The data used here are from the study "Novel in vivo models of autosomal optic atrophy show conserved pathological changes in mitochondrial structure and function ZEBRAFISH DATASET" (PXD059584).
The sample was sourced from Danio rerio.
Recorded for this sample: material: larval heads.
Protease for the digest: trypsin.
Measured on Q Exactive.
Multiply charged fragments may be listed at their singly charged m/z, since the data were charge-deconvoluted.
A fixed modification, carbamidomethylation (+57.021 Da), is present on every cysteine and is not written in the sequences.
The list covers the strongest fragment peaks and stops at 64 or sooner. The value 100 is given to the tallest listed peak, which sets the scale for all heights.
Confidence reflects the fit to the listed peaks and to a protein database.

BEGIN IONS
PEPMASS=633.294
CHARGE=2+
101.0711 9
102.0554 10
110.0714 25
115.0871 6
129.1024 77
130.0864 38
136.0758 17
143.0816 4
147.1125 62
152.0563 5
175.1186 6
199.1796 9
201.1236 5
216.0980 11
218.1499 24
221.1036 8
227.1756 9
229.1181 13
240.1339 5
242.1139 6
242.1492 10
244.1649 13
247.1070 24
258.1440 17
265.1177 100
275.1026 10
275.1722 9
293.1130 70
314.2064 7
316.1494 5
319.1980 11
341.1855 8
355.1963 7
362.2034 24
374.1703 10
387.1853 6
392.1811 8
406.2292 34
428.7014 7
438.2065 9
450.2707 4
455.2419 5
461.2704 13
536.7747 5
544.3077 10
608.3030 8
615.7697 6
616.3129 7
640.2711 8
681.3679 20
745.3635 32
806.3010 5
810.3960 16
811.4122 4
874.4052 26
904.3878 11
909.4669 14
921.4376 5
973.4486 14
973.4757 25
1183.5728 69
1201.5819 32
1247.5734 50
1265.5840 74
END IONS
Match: EYVEHM(ox)VSQK
Match probability: 99%
Theoretical neutral mass: 1264.5758 Da; Matched intensity: 62%; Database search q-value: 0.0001; Source protein: DnaJ homolog subfamily C member 8 (dnajc8, Q1ED27); Residues: 119-128; Species: Danio rerio; Precursor neutral mass: 1264.573 Da; Order not fixed by the main ion series: E1-Y2
Matched peaks:
- 101.0711: immonium Q
- 102.0554: a1+
- 110.0714: immonium H
- 129.1024: y1-H2O+
- 130.0864: y1-NH3+
- 136.0758: immonium Y
- 147.1125: y1+
- 201.1236: VE-CO internal
- 216.0980: SQ internal
- 229.1181: VE internal
- 258.1440: y2-NH3+
- 265.1177: a2+
- 275.1026: b2-H2O+
- 275.1722: y2+
- 293.1130: b2+
- 362.2034: y3+
- 374.1703: b3-H2O+
- 392.1811: b3+
- 428.7014: y7-H2O++
- 461.2704: y4+
- 544.3077: y5-CH4SO+
- 608.3030: y5+
- 640.2711: b5-H2O+
- 681.3679: y6-CH4SO+
- 745.3635: y6+
- 874.4052: y7+
- 904.3878: b7+
- 973.4757: y8+
- 1265.5840: prec+